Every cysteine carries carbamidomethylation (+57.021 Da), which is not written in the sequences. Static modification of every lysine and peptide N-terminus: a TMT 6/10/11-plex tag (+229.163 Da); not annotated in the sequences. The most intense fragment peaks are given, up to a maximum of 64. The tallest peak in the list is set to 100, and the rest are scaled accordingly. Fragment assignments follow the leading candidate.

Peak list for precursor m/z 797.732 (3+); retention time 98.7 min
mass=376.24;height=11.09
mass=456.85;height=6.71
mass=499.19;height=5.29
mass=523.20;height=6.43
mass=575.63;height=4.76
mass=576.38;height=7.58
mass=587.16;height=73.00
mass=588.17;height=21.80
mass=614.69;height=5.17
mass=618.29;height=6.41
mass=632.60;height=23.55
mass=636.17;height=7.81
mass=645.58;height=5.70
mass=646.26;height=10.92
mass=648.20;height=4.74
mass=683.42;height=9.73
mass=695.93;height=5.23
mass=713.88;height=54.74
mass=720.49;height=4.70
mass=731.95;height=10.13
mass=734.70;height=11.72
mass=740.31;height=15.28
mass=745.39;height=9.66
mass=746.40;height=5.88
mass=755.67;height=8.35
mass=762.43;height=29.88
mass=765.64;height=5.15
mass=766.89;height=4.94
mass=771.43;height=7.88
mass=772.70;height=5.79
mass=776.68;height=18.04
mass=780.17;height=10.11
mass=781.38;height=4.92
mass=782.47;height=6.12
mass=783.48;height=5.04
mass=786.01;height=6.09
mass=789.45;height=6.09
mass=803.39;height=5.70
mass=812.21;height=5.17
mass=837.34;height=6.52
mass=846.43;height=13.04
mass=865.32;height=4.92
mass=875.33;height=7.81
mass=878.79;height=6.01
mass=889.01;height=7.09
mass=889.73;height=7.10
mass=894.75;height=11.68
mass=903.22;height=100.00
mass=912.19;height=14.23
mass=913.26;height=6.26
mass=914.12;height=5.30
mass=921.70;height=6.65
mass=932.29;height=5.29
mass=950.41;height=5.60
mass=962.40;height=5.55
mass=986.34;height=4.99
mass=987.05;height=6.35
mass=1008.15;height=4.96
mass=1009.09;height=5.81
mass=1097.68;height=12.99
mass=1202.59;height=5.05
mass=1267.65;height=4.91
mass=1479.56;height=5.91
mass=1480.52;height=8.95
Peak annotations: 587.16 = y4 | 912.19 = y7 | 648.20 = b4 | 745.39 = b5 | 1202.59 = b9 | 683.42 = b10++ | 1479.56 = b11 | 740.31 = b11++ | 846.43 = b13++ | 903.22 = b14++ | 837.34 = b13-H2O++ | 588.17 = y4 isotope | 746.40 = b5 isotope | 913.26 = y7 isotope
Shortlist:
1) LAFSPNLDDYNPDIPEWR 90%
Modified residues: only the fixed ones; Elemental formula: C107[13C]4H160N25[15N]O33; Theoretical neutral mass: 2390.1746 Da; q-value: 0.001; Source protein: VPS10 domain-containing receptor SorCS1 (Sorcs1, Q9JLC4); Residues: 980-997; Precursor neutral mass: 2390.174 Da; Stretches of unproven order: L1-S4, N6-D9, P12-D13, P15-R18

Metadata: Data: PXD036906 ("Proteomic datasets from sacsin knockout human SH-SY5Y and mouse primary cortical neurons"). The specimen is from Mus musculus. Digestion enzyme: trypsin. Frag. method: CID. Fragments were measured at unit resolution, so match them within 0.5 m/z.